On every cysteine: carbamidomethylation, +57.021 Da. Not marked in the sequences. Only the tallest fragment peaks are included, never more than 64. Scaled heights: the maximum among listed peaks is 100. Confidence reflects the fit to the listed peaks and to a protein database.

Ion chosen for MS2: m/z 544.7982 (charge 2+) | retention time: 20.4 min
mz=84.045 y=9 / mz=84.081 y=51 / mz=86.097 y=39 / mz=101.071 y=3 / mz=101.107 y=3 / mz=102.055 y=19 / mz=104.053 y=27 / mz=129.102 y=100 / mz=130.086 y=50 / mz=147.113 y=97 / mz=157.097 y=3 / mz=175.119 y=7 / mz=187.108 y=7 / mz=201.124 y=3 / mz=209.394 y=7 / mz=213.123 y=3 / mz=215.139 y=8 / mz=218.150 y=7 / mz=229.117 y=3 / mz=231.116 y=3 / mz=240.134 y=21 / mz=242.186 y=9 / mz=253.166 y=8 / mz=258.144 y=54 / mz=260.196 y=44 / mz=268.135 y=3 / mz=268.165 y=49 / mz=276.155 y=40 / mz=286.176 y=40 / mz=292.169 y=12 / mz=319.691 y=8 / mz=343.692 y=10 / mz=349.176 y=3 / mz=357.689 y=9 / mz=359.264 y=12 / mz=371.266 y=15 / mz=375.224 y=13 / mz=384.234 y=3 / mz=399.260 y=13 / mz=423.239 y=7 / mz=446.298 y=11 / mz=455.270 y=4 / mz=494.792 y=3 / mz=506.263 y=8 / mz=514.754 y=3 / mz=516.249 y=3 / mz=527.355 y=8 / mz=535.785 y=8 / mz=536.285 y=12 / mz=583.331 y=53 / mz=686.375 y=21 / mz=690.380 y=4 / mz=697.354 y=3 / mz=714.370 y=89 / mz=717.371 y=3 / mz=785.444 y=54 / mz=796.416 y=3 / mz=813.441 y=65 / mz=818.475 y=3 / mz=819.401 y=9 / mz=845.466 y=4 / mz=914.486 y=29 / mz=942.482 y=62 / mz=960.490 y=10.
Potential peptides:
- IRNAQMVEK, 99%
Elemental formula: C45H81N15O14S
Calculated monoisotopic mass: 1087.5808 Da
Share of listed intensity explained: 74%
Backbone bonds with an ion: 7 of 8
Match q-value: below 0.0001
Observed mass: 1087.582 Da
Peak labels:
129.102 → y1-H2O+
147.113 → y1+
714.370 → b6+
813.441 → b7+
942.482 → b8+
785.444 → a7+
258.144 → y2-H2O+
583.331 → b5+
84.081 → Imm-K-NH3
130.086 → y1-NH3+
276.155 → y2+
86.097 → Imm-L/I
914.486 → a8+
104.053 → Imm-M
686.375 → a6+
102.055 → Imm-E
375.224 → y3+
292.169 → b5++
536.285 → precursor-NH3++
357.689 → b6++
84.045 → Imm-E-H2O
819.401 → y7+
253.166 → b2-NH3+
506.263 → y4+
455.270 → b4+
101.107 → Imm-K
349.176 → b6-NH3++
796.416 → b7-NH3+
101.071 → Imm-Q
231.116 → int MV
384.234 → b3+
201.124 → int VE-CO
229.117 → int VE

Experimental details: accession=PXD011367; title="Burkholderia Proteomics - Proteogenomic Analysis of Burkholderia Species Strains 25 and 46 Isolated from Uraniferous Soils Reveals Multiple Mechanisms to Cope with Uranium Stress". The sample derives from Burkholderia sp. H5.7(2011). Experimental condition: strain: SRS-46; genome: SAMN08567954; material: cells; treatment: uranyl nitrate; dose: 1000 µM uranium; time: 1 day; medium: 4 M medium with 0.04% yeast extract. The protein sample was treated with trypsin for digestion. Analysis was carried out on Q Exactive.